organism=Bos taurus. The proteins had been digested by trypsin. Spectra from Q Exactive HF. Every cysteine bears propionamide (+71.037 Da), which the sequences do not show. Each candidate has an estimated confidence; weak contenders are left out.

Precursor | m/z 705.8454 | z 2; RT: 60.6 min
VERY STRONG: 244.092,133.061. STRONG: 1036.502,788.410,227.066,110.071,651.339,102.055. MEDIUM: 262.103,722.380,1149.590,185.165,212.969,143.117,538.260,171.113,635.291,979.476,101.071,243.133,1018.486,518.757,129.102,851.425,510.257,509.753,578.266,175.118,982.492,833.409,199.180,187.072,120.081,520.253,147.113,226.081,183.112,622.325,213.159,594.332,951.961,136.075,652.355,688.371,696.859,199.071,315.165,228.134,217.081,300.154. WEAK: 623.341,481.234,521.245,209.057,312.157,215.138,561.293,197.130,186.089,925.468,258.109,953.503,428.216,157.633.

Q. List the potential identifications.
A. ESLAHLAEQGLEN, 0.99

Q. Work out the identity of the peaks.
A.
101.071: immonium Q
102.055: a1
110.071: immonium H
133.061: y1
143.117: int GL-CO
171.113: int GL
199.071: b2-H2O
215.138: int LE-CO
217.081: b2
243.133: int LE
244.092: y2-H2O
258.109: int EQ
262.103: y2
300.154: int GLE
312.157: b3-H2O
428.216: int EQGL
481.234: b9-H2O(2+)
509.753: b10-H2O(2+)
510.257: b10-H2O(2+) 13C
518.757: b10(2+)
520.253: b5-H2O
538.260: b5
651.339: b6
722.380: b7
833.409: b8-H2O
851.425: b8
979.476: b9
1018.486: b10-H2O
1036.502: b10
1149.590: b11

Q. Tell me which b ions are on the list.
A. b2, b5, b6, b7, b8, b9, b10 and b11.

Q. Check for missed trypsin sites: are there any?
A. No missed sites.